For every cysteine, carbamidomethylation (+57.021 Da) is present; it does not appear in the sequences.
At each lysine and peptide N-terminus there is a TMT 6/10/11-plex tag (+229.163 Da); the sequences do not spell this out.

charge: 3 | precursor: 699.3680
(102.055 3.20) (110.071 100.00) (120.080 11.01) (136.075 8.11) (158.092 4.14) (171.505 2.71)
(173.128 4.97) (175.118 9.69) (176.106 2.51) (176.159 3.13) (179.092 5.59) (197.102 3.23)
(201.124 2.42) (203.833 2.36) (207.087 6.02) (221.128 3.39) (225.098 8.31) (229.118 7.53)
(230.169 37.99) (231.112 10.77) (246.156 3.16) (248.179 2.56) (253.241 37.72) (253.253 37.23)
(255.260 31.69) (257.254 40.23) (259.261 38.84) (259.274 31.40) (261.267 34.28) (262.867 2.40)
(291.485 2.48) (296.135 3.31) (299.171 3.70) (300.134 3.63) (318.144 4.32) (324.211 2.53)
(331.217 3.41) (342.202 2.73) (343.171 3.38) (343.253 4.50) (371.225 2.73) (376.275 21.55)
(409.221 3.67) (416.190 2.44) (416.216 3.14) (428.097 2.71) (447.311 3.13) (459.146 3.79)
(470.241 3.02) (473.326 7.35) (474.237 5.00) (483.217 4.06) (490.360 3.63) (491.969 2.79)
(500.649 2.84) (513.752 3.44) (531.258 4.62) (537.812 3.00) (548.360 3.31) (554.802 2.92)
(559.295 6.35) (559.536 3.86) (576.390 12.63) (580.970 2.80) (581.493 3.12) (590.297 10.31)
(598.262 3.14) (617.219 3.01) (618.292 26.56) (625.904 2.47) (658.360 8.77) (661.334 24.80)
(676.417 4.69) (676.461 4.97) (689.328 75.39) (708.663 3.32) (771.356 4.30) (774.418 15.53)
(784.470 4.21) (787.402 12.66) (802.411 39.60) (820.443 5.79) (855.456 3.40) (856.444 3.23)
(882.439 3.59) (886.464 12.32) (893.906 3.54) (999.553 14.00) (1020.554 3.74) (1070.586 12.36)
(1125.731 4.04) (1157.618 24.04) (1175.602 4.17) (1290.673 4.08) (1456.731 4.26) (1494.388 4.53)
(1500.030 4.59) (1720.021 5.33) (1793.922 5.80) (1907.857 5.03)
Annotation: Imm-H at 110.071 | b5 at 689.328 | b6 at 802.411 | whole tag at 230.169 | b4 at 618.292 | a5 at 661.334 | y11 at 1157.618 | y15-H2O²⁺ at 774.418 | y9 at 999.553 | y7 at 787.402 | y10 at 1070.586 | y8 at 886.464 | a4 at 590.297 | y1 at 175.118 | y6 at 658.360 | y5 at 559.295 | b2 at 474.237 | b3 at 531.258 | y1-NH3 at 158.092 | internal VAQ at 299.171 | internal SAIH at 409.221 | b8²⁺ at 513.752 | a1 at 331.217 | y3-NH3 at 343.171 | internal HSA at 296.135 | Imm-E at 102.055 | y2 at 246.156 | b7²⁺ at 470.241 | internal IVE at 342.202 | internal SAIV at 371.225
Putative peptide: EDGSAIHSAIVEVAQNAR
Probability correct: 99%
Modifications: only the fixed ones; Elemental formula: C85[13C]4H147N26[15N]O31; Calculated mass: 2095.0861 Da; Precursor mass error: -1.9 ppm; Cleavages seen: 14 of 17; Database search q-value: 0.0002; Neutral mass: 2095.082 Da; Residues whose order the peaks leave open: E1-D2, A14-N16

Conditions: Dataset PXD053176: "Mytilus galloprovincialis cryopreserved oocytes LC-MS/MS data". The sample was taken from Mytilus galloprovincialis. Recorded for this sample: material: oocytes; multiplexed conditions: seawater control, DMSO 1.5 M, ethylene glycol 1.5 M, each cryoprotectant with flash freezing or monitored slow freezing; fraction: 5. Peptides were generated by digestion with trypsin. Instrument | LTQ Orbitrap Elite.